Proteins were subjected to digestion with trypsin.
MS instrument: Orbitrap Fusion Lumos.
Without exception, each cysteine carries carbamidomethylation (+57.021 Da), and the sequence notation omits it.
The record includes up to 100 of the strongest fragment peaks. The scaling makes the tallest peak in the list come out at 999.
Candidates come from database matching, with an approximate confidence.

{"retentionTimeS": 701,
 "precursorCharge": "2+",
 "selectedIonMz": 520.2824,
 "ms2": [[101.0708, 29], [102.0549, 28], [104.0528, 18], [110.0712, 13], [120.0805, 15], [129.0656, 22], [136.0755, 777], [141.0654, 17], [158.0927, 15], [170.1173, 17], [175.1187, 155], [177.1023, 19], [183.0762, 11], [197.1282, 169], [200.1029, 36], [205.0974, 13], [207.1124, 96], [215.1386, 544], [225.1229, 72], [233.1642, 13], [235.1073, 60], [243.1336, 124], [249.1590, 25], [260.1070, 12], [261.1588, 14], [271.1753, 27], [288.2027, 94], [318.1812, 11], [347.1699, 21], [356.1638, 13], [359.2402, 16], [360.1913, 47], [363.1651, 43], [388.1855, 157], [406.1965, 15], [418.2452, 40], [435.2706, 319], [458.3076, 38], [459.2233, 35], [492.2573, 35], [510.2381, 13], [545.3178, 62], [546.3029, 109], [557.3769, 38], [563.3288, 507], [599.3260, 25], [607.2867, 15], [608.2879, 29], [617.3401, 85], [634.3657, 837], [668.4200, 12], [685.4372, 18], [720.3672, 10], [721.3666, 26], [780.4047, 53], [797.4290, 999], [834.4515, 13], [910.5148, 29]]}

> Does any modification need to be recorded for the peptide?
None to report.

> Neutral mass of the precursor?
1038.550 Da, calculated as (m/z − 1.00728) × 2.

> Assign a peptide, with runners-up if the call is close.
ELYAQFLR (99%)

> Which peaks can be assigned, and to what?
| m/z | ion |
|---|---|
| 797.4290 | y6 |
| 634.3657 | y5 |
| 136.0755 | Imm-Y |
| 215.1386 | a2 |
| 563.3288 | y4 |
| 435.2706 | y3 |
| 388.1855 | b3-H2O |
| 175.1187 | y1 |
| 243.1336 | b2 |
| 546.3029 | y4-NH3 |
| 207.1124 | internal-YA-CO |
| 288.2027 | y2 |
| 617.3401 | y5-NH3 |
| 225.1229 | b2-H2O |
| 545.3178 | y4-H2O |
| 235.1073 | internal-YA |
| 780.4047 | y6-NH3 |
| 363.1651 | internal-YAQ |
| 418.2452 | y3-NH3 |
| 200.1029 | internal-AQ |
| 459.2233 | b4-H2O |
| 101.0708 | Imm-Q |
| 910.5148 | y7 |
| 102.0549 | a1 |
| 271.1753 | y2-NH3 |
| 347.1699 | internal-AQF |
| 158.0927 | y1-NH3 |
| 406.1965 | b3 |
| 120.0805 | Imm-F |
| 261.1588 | internal-FL |
| 233.1642 | internal-FL-CO |

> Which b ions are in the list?
b2 and b3.

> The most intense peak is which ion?
The peak at m/z 797.4290 is the ion y6, which here means the last 6 residues (YAQFLR), charge 1+.

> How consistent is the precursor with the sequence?
Computed m/z 520.2822, giving +0.4 ppm error.

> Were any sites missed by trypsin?
None were missed.